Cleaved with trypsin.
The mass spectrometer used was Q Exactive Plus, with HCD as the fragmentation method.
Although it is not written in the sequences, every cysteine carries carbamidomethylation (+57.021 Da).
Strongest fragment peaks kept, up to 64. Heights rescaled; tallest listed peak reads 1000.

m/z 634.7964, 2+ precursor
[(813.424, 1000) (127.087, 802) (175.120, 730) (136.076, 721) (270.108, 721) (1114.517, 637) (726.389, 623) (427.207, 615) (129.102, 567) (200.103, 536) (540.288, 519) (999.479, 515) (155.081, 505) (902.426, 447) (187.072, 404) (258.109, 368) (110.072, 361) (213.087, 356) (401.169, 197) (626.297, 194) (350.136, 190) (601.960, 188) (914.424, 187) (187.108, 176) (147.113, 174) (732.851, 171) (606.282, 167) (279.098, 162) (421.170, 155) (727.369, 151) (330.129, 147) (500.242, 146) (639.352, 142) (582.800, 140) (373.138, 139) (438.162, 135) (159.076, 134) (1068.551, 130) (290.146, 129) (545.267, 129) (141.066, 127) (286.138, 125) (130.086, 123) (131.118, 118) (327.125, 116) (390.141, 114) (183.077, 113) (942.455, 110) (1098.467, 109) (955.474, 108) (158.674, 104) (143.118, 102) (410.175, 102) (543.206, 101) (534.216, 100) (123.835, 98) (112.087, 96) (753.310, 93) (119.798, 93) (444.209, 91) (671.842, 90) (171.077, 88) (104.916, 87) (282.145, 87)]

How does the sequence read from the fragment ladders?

Neutral mass 1267.578 Da (precursor m/z 634.7964, 2+).

The y ions, taken from the C-terminus, build up from water plus a proton (19.018):
y1 175.120: +156.102 = R
y2 290.146: +115.026 = D
y3 427.207: +137.061 = H
y4 540.288: +113.081 = L/I
y5 639.352: +99.064 = V
y6 726.389: +87.037 = S
y7 813.424: +87.035 = S
y8 942.455: +129.031 = E
y9 999.479: +57.024 = G
y10 1114.517: +115.038 = maybe D
End of the y ladder to MH+: 154.07 = possibly G + P (order not shown)

b ladder, read from the N-terminal end, beginning with a proton (1.007):
b2 155.081: +154.074 = possibly G + P (order not shown)
b3 270.108: +115.027 = maybe D
b4 327.125: +57.017 = G
b6 543.206: +216.081 = possibly D + T, or E + S (order not shown)

The steps fix [154.074 Da][115.027 Da]GESSVLHDR, where a mass stands for residues that they leave open. Read L as L or I.

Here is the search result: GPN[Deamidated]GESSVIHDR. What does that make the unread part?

154.074: GP, 154.074 by calculation
115.027: N[Deamidated], 115.027 by calculation
Whole peptide: calculated 1267.579 Da, measured 1267.578.

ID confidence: secure, 99%
Ion assignments: 175.120 = y1 +R; 290.146 = y2 +D; 427.207 = y3 +H; 540.288 = y4 +I; 639.352 = y5 +V; 726.389 = y6 +S; 813.424 = y7 +S; 942.455 = y8 +E; 999.479 = y9 +G; 500.242 = y9++; 1114.517 = y10 +N[Deamidated]; 606.282 = y11++ +P; 155.081 = b2 +GP; 270.108 = b3 +N[Deamidated]; 327.125 = b4 +G; 543.206 = b6 +ES; 410.175 = y3-NH3; 438.162 = b5-H2O; 127.087 = a2; 159.076 = internal-GE-CO; 187.072 = internal-GE; 187.108 = internal-SV; 213.087 = internal-PN[Deamidated]; 110.072 = imm H; 112.087 = imm R-NH3